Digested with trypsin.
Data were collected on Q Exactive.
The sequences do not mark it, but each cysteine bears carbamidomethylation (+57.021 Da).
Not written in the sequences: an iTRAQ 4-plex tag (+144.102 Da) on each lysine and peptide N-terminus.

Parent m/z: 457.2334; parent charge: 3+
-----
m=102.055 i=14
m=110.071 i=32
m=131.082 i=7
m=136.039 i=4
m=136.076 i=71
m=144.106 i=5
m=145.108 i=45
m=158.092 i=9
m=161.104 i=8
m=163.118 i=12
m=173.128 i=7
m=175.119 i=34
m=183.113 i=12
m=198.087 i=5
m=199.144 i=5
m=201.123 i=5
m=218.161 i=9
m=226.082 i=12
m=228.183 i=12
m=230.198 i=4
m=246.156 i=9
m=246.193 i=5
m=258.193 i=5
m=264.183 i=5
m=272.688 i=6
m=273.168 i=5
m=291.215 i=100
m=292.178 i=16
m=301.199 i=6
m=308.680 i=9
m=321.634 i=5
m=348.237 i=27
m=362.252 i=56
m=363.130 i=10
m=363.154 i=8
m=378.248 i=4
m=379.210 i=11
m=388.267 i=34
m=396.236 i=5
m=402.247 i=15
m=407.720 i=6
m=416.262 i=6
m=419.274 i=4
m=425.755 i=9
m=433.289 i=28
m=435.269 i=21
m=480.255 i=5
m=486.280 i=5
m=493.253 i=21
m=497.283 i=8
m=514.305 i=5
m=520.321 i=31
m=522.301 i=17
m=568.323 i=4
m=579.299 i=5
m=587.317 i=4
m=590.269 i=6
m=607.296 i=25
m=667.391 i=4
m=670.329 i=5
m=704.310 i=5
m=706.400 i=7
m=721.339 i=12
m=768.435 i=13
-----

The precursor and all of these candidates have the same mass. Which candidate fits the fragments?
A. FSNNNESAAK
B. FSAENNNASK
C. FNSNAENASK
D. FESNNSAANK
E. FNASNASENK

A = FSNNNESAAK. Matching the b and y ions to the spectrum gives 9 for A, 5 for B, 5 for C, 2 for D and 2 for E.

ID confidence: highly likely
Assignments: {"291.22": "y1", "362.25": "y2", "433.29": "y3", "520.32": "y4", "292.18": "b1", "379.21": "b2", "493.25": "b3", "607.30": "b4", "721.34": "b5", "416.26": "y3-NH3", "590.27": "b4-NH3", "704.31": "b5-NH3", "264.18": "a1", "579.30": "a4", "102.06": "E immonium", "145.11": "whole tag"}